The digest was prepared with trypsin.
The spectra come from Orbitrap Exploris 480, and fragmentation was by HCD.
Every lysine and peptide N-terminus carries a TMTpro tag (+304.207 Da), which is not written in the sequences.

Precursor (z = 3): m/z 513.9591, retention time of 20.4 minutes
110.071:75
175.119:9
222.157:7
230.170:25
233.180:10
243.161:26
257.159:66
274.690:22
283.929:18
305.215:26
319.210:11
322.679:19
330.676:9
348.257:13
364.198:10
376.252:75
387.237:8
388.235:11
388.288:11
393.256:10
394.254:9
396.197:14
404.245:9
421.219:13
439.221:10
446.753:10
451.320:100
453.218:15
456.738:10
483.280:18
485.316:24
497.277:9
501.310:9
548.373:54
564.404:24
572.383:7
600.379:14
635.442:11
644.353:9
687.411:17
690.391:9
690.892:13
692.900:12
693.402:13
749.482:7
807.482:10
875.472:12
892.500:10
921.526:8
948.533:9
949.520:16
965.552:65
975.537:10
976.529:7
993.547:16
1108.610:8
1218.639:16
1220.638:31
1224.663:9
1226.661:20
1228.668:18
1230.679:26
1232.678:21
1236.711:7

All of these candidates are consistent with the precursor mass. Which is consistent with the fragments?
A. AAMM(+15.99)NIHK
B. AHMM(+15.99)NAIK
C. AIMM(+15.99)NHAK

AHMM(+15.99)NAIK (B). For the b and y ions, the match counts are 2 for A, 10 for B and 3 for C.

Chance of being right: 0.95
Peak identities: imm(H) = 110.071, b2++ = 257.159, tag ion = 305.215, b3++ = 322.679, a1 = 348.257, b1 = 376.252, b4++ = 396.197, y1 = 451.320, b5++ = 453.218, a2 = 485.316, y2 = 564.404, y3 = 635.442, b3 = 644.353, y4 = 749.482